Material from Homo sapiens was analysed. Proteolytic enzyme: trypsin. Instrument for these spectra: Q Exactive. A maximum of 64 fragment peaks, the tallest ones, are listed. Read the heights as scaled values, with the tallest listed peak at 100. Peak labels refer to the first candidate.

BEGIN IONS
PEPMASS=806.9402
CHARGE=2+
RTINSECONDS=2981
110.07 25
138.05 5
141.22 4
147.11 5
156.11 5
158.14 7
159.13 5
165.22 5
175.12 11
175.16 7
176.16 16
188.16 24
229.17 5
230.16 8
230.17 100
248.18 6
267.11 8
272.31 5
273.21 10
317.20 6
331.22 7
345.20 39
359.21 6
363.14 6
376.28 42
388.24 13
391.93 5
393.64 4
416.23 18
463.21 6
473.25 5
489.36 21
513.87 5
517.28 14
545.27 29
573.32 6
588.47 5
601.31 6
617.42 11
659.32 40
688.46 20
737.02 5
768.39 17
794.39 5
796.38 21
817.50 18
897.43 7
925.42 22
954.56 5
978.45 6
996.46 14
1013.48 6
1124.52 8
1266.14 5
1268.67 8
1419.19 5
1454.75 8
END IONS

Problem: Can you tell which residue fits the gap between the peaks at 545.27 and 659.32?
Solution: Taking the difference yields 114.05, in agreement with asparagine (N), residue mass 114.04.

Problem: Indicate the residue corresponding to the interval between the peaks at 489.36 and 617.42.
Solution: Gap 128.06: glutamine (Q), residue mass 128.06.

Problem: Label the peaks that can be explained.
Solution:
mz,ion
230.17,cleaved tag
376.28,y1
659.32,b4
345.20,b1
545.27,b3
110.07,immonium H
925.42,b6
489.36,y2
796.38,b5
688.46,y4
817.50,y5
416.23,b2
768.39,a5
517.28,a3
996.46,b7
388.24,a2
617.42,y3
1124.52,b8
267.11,int(HE)
1268.67,y9
897.43,a6
463.21,b6(2+)
317.20,a1
978.45,b7-H2O
954.56,y6

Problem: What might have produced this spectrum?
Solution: [TMT6plex]-DAENHEAQLK[TMT6plex] (confidence 99%)

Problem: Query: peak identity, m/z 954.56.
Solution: m/z 954.56 is y6: the last 6 residues (HEAQLK), charge 1+.

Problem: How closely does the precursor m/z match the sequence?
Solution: The error is +2.2 ppm, given a calculated m/z of 806.9384.

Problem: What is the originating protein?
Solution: Nuclear migration protein nudC (NUDC, Q9Y266), residues 124 to 133.